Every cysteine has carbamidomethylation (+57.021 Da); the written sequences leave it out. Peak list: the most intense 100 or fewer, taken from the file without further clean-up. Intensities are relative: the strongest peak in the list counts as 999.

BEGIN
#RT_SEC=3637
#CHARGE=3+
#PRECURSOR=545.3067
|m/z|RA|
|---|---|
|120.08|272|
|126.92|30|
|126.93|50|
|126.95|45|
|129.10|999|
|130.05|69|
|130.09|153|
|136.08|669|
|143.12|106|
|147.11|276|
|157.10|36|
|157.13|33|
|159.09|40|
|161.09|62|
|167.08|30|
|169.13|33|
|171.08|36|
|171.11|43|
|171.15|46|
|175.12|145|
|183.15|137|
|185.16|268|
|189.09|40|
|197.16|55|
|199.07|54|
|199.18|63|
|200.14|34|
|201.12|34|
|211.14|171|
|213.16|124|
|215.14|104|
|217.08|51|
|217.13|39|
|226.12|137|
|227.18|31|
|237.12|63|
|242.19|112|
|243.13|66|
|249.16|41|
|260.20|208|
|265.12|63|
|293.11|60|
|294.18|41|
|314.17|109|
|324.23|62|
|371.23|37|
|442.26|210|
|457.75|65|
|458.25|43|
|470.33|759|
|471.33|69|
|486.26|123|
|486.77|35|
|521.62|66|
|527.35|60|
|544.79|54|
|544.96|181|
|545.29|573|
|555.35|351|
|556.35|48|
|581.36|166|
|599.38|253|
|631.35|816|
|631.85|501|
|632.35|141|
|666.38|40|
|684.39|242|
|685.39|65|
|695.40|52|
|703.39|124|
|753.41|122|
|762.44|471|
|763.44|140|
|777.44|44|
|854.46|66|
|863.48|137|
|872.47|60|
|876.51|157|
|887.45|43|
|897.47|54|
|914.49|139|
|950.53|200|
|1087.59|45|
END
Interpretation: KLEALESTYEPLLK
Certainty: very strong
Molecular formula: C75H124N16O24; Monoisotopic mass: 1632.8974 Da; Error: +0.5 ppm; Intensity explained: 59%; Neutral mass: 1632.898 Da; Order not fixed by the main ion series: P11-L12
Explained peaks:
- y1-H2O, 129.10
- y1-NH3, 130.09
- Y immonium, 136.08
- y1, 147.11
- internal ST-CO, 161.09
- internal ST-H2O, 171.08
- internal PL-CO, 183.15
- internal ST, 189.09
- internal ES-H2O, 199.07
- internal LL-CO, 199.18
- internal PL, 211.14
- internal LE-CO, 215.14
- internal ES, 217.08
- internal LL, 227.18
- internal TY-CO, 237.12
- b2, 242.19
- internal LE, 243.13
- y2, 260.20
- internal TY, 265.12
- internal YE, 293.11
- internal LEA, 314.17
- internal PLL, 324.23
- b3, 371.23
- b4, 442.26
- y4, 470.33
- y4 iso1, 471.33
- a5, 527.35
- b5, 555.35
- b5 iso1, 556.35
- y5-H2O, 581.36
- y5, 599.38
- b6-H2O, 666.38
- b6, 684.39
- b6 iso1, 685.39
- y13^2+, 753.41
- y6, 762.44
- y6 iso1, 763.44
- b8-H2O, 854.46
- y7, 863.48
- b8, 872.47
- y8, 950.53

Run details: The protease here was trypsin. Fragmentation | HCD.